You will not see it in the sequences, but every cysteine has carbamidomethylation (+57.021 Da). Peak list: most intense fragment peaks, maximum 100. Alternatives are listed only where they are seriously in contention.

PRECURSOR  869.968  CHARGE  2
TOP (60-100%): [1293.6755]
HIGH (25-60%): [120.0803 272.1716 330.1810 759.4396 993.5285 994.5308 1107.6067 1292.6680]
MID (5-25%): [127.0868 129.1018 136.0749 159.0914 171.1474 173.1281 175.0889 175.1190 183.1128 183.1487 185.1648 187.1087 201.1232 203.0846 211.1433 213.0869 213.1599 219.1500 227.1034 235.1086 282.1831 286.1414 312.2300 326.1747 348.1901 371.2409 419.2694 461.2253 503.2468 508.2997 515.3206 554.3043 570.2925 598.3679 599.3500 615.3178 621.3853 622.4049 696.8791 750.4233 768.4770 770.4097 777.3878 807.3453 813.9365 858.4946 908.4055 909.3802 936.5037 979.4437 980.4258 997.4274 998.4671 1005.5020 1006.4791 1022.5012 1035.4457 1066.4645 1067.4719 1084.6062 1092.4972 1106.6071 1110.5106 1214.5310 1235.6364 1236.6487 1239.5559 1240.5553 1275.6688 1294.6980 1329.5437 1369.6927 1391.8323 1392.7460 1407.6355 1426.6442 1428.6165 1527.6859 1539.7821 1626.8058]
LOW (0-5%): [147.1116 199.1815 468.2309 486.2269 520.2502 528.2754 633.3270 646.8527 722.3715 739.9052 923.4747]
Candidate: LSFVGELGWELHVPR, probability 99%
Formula: C82H123N21O21 | Theoretical neutral mass: 1737.9202 Da | Intensity explained: 36% | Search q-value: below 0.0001 | Source protein: Sarcosine dehydrogenase, mitochondrial (Sardh, Q99LB7) | Observed mass: 1737.921 Da | Residues the ladder does not order: L1-S2
Fragment assignments:
- y1, 175.1190
- y2, 272.1716
- y3, 371.2409
- y4, 508.2997
- y5, 621.3853
- y6, 750.4233
- y7, 936.5037
- y8, 993.5285
- y9, 1106.6071
- y10, 1235.6364
- y11, 1292.6680
- y11^2, 646.8527
- b2, 201.1232
- b3, 348.1901
- b6, 633.3270
- y11-NH3, 1275.6688
- b2-H2O, 183.1128
- b3-H2O, 330.1810
- b6-H2O, 615.3178
- a2, 173.1281
- int VGE, 286.1414
- imm F, 120.0803
- imm W, 159.0914
- y8 M+1, 994.5308

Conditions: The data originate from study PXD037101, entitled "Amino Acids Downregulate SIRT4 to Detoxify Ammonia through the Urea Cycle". Source organism: Mus musculus. Proteins were proteolysed with trypsin. For these measurements the instrument was Orbitrap Fusion Lumos and fragmentation was done by HCD.